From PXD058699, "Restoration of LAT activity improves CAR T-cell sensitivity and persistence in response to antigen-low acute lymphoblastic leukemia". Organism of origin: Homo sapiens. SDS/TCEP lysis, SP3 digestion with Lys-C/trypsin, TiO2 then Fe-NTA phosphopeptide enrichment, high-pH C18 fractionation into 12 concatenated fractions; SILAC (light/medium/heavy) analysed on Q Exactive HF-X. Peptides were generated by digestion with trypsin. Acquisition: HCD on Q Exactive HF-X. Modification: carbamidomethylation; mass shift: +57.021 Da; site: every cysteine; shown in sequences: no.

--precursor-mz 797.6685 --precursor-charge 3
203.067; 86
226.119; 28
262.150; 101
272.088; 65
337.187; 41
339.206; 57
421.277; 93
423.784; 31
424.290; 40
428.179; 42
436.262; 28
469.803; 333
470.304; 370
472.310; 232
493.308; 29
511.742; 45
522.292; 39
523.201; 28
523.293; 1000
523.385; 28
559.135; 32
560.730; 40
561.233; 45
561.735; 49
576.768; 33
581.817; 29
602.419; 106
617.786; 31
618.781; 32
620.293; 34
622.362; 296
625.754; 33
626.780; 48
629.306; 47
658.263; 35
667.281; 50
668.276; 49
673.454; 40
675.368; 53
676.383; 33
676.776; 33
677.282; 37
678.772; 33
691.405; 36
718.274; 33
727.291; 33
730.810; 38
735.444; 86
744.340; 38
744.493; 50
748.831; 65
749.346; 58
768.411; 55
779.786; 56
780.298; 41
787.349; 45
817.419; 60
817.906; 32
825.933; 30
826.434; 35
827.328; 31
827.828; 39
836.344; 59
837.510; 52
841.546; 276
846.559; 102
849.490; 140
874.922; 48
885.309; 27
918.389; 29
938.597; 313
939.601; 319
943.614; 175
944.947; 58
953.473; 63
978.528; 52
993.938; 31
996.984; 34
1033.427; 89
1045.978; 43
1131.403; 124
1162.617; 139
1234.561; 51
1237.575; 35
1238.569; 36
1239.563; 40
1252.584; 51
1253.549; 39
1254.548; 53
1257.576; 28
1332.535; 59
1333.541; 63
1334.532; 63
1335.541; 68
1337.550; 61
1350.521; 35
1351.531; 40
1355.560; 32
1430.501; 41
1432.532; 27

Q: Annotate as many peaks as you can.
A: 339.206 [y3 +SAR[Label:13C(6)]], 523.293 [y5 +PS], 262.150 [y5^2], 622.362 [y6 +V], 735.444 [y7 +L], 849.490 [y8 +N], 978.528 [y9 +E], 1162.617 [y11 +PS], 581.817 [y11^2], 817.419 [y15^2], 874.922 [y16^2 +D], 993.938 [y18^2 +S[Phospho]A], 203.067 [b2 +DS], 768.411 [y15-H3PO4^2], 825.933 [y16-H3PO4^2], 944.947 [y18-H3PO4^2], 1045.978 [y20-H3PO4^2], 272.088 [b3-H2O], 1131.403 [b11-H3PO4], 779.786 [b15-H3PO4^2], 836.344 [b16-H3PO4^2], 428.179 [int PSEN], 826.434 [y16-H3PO4^2 iso1]

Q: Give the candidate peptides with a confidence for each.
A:
#1 DSSDS[Phospho]ADGR[Label:13C(6)]AT[Phospho]PSENLVPSSAR[Label:13C(6)] | probable

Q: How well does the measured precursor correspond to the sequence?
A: Theoretical m/z 797.6682; mass error +0.4 ppm.

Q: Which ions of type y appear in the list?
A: y3, y5, y6, y7, y8, y9, y11, y15, y16 and y18.